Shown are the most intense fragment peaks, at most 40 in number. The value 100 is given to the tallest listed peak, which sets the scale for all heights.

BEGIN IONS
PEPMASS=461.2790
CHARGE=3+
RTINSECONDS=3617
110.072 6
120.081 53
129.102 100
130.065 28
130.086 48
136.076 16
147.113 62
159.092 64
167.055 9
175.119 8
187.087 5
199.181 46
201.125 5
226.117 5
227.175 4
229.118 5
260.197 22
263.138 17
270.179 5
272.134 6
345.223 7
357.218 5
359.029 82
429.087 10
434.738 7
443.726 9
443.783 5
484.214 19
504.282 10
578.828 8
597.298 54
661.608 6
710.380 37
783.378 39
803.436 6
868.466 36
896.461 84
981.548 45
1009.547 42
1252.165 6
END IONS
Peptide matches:
- IIDRPDLWLLK (confidence 0.98)
Modified residues: none
Molecular formula: C66H108N16O16
Error: +1.6 ppm
Matched intensity: 47%
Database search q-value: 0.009
Neutral mass: 1380.815 Da
Stretches of unproven order: D3-D6, L7-W8
Peaks accounted for: y(1) at 147.11 | y(2) at 260.20 | b(2) at 227.18 | b(6) at 710.38 | b(8) at 1009.55 | y(1)-H2O at 129.10 | y(1)-NH3 at 130.09 | a(2) at 199.18 | a(8) at 981.55 | internal DRPD at 484.21 | imm(W) at 159.09

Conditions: The sample: material: cell pellet. The proteins were cleaved with trypsin. The measurements were made on Q Exactive.